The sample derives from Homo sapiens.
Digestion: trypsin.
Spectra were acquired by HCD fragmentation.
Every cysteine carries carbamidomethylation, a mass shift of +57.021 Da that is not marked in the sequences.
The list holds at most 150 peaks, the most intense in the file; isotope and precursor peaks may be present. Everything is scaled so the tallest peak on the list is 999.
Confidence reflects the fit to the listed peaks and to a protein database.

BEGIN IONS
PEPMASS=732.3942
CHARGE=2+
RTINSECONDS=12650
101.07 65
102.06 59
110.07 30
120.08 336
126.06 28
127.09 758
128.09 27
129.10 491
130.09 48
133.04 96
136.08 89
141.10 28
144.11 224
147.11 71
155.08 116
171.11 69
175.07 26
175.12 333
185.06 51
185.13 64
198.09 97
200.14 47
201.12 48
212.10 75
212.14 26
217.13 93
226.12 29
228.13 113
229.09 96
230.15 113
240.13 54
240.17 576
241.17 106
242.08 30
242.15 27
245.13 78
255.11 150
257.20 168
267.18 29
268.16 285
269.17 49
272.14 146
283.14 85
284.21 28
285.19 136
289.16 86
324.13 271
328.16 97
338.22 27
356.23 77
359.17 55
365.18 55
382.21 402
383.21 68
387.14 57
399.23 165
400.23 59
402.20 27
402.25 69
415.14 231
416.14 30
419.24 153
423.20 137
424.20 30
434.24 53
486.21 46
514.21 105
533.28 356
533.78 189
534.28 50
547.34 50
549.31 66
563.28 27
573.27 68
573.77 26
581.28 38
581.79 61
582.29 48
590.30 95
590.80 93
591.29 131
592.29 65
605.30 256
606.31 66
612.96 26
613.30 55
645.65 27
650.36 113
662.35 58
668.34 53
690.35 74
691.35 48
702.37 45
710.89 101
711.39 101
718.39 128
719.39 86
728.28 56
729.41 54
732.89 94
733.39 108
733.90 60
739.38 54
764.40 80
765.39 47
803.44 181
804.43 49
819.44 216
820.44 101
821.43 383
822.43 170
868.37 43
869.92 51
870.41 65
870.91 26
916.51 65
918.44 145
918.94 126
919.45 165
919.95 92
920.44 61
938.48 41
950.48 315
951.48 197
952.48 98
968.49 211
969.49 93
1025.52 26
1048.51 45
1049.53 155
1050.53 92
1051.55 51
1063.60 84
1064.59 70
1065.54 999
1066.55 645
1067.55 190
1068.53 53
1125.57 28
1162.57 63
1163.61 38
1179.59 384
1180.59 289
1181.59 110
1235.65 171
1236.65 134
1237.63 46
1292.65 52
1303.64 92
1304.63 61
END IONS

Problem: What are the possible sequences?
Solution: (+43.01)-KLNPFGNTFLNR
Confidence in the match: confident

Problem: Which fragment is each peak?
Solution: 120.08 imm. F, 144.11 a1, 175.12 y1, 200.14 int(LN-28), 212.10 int(NP), 217.13 int(PF-28), 228.13 int(LN), 245.13 int(PF), 257.20 a2, 267.18 b2-18, 268.16 b2-17, 269.17 b2-17+i, 272.14 y2-17, 285.19 b2, 289.16 y2, 359.17 int(NPF), 382.21 b3-17, 399.23 b3, 400.23 b3+i, 402.25 y3, 533.28 y9(2+), 533.78 y9(2+)+i, 534.28 y9(2+)+2i, 549.31 y4, 581.79 y10-17(2+), 582.29 y10-17(2+)+i, 590.30 y10(2+), 590.80 y10(2+)+i, 650.36 y5, 764.40 y6, 821.43 y7, 822.43 y7+i, 950.48 y8-18, 951.48 y8-18+i, 952.48 y8-18+2i, 968.49 y8, 969.49 y8+i, 1048.51 y9-17, 1065.54 y9, 1066.55 y9+i, 1067.55 y9+2i, 1162.57 y10-17, 1179.59 y10, 1180.59 y10+i, 1181.59 y10+2i

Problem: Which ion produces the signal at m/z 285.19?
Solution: The peak at m/z 285.19 is b2: the first 2 residues (KL), charge 1+.

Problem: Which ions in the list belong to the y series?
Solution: y1, y2, y3, y4, y5, y6, y7, y8, y9 and y10.